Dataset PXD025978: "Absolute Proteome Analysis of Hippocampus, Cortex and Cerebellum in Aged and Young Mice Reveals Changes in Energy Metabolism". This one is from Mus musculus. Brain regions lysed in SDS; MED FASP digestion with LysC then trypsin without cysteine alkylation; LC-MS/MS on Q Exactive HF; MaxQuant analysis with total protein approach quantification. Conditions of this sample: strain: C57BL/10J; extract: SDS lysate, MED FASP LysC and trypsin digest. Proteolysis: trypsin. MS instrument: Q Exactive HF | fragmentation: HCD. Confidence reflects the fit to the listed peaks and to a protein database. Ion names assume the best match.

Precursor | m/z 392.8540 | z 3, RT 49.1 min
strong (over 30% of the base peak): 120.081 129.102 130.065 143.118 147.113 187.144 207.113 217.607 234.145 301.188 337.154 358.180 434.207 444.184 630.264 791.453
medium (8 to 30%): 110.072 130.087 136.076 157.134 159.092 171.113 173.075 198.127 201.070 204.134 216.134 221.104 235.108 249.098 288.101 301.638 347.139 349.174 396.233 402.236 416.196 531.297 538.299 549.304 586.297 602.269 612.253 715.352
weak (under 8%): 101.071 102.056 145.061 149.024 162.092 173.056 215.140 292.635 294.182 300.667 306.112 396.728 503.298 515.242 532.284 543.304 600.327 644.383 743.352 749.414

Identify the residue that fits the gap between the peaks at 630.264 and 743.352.
A gap of 113.088 fits leucine or isoleucine (L/I), residue mass 113.084.

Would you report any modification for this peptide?
Modifications to report: none.

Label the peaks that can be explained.
147.113 y1 +K | 234.145 y2 +S | 337.154 y3 +C | 434.207 y4 +P | 217.607 y4(2+) | 173.056 b2 +DG | 444.184 b4 +DR | 630.264 b5 +W | 743.352 b6 +I | 129.102 y1-H2O | 130.087 y1-NH3 | 216.134 y2-H2O | 416.196 y4-H2O | 358.180 y6-H2O(2+) | 612.253 b5-H2O | 145.061 a2 | 602.269 a5 | 715.352 a6 | 288.101 int(PCS) | 159.092 imm. W

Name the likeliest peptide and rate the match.
DGDRWIPCSK (almost certain)

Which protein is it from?
Disintegrin and metalloproteinase domain-containing protein 23 (Adam23, Q9R1V7), residues 640 to 649.

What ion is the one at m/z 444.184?
m/z 444.184 is b4: the first 4 residues (DGDR), charge 1+.

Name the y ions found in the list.
y1, y2, y3 and y4.